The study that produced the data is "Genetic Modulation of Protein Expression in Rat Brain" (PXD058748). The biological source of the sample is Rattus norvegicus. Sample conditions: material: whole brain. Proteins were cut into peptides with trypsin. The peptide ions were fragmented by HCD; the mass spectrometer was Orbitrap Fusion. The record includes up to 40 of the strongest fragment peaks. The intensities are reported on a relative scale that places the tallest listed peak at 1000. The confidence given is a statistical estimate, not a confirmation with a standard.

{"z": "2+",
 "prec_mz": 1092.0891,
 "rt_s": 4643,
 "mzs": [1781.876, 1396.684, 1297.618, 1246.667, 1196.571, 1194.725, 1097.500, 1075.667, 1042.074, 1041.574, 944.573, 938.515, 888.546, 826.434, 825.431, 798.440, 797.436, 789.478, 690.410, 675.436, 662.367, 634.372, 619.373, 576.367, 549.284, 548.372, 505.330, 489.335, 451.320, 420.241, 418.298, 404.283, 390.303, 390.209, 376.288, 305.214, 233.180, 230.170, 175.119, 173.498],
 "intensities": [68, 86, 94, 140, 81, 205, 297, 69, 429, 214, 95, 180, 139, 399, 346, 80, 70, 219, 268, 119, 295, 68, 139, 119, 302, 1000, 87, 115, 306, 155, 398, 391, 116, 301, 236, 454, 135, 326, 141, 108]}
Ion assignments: 548.37 is y2; 305.21 is intact tag; 825.43 is b4; 451.32 is y1; 549.28 is b2; 662.37 is b3; 938.52 is b5; 420.24 is b1; 797.44 is a4; 634.37 is a3
First choice: [TMTpro]-DEIYIPLQDEDPK[TMTpro] (high, 99%)
Mods: a TMTpro tag on the N-terminus and a TMTpro tag on K13
Formula: C86[13C]14H157N17[15N]4O32
Matched intensity: 36%
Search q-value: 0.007
Residues the ladder does not order: P6-D11